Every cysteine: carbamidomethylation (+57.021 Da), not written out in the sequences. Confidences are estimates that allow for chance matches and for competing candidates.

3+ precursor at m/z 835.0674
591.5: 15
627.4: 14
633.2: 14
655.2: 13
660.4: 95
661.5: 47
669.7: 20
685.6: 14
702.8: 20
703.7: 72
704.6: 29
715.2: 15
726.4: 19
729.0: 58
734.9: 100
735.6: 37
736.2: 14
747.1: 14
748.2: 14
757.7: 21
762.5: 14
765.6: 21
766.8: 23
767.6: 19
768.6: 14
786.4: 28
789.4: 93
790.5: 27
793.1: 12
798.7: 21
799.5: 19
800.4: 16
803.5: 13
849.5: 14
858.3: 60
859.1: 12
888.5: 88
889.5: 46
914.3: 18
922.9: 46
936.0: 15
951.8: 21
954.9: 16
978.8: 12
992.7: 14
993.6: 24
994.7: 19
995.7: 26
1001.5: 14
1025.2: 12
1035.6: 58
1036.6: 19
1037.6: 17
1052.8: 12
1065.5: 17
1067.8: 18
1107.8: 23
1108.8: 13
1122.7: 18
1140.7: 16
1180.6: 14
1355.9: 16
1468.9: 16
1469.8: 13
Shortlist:
* VTLYNSSDFITNLFVEPEGSDR (confidence 0.90)
Modifications: none
Chemical formula: C111H167N27O39
Theoretical neutral mass: 2502.1914 Da
Precursor error: -4.4 ppm
Share of listed intensity explained: 47%
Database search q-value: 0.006
Protein: Uncharacterized protein (mhp493, Q600G2)
Species: Mesomycoplasma hyopneumoniae
Neutral mass: 2502.180 Da
Matched peaks: 660.4 is y6+; 789.4 is y7+ +E; 888.5 is y8+ +V; 1035.6 is y9+ +F; 591.5 is b5+; 765.6 is b7+ +SS; 1140.7 is b10+ +DFI; 1355.9 is b12+ +TN; 1468.9 is b13+ +L; 734.9 is b13++; 858.3 is b15++ +FV; 922.9 is b16++ +E; 1107.8 is b20++; 661.5 is y6+ isotope; 790.5 is y7+ isotope; 889.5 is y8+ isotope; 1036.6 is y9+ isotope; 1469.8 is b13+ isotope

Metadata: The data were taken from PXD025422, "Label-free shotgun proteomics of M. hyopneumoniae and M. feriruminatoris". Species listed for the study: Mesomycoplasma hyopneumoniae 232 and Mycoplasma feriruminatoris. Sample conditions: strain: 232; material: cells; medium: Hayflick medium without glucose with 0.5% sodium pyruvate; time: 48 h growth. Digested with trypsin. Spectra were recorded on LTQ Orbitrap Velos using CID fragmentation. Low-resolution MS/MS; allow 0.5 m/z on fragment masses.